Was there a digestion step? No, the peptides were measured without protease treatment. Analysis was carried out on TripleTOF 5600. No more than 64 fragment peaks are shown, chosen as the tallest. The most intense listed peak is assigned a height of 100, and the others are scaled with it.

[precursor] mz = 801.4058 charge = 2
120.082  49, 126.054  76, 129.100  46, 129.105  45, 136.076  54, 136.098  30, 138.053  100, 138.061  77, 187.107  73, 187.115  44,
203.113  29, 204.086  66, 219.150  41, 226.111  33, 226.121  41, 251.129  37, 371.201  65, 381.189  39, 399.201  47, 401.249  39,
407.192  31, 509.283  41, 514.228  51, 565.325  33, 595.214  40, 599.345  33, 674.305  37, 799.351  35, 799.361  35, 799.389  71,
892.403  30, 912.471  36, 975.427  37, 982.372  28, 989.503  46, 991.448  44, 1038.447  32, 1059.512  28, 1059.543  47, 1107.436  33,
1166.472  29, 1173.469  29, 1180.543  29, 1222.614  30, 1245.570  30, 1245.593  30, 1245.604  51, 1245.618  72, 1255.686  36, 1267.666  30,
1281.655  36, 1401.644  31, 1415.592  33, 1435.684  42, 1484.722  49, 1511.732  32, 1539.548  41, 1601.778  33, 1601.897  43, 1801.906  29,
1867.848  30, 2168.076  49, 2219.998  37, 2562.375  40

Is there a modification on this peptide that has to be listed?
Negative.

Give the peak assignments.
399.20 [y4]; 514.23 [y5 +D]; 799.36 [y7 +WV]; 912.47 [y8 +I]; 1059.51 [y9 +F]; 1245.59 [y11 +GE]; 989.50 [b8]; 1484.72 [b13]; 381.19 [y4-H2O]; 120.08 [imm(F)]

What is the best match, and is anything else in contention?
DLKGEFIWVDGSHV [very high]

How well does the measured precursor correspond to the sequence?
Expected m/z 801.4016; deviation +5.3 ppm.

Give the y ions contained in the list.
y4, y5, y7, y8, y9 and y11.

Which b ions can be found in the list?
b8 and b13.

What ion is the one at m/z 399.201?
At m/z 399.201: y4, corresponding to the last 4 residues (GSHV), charge 1+.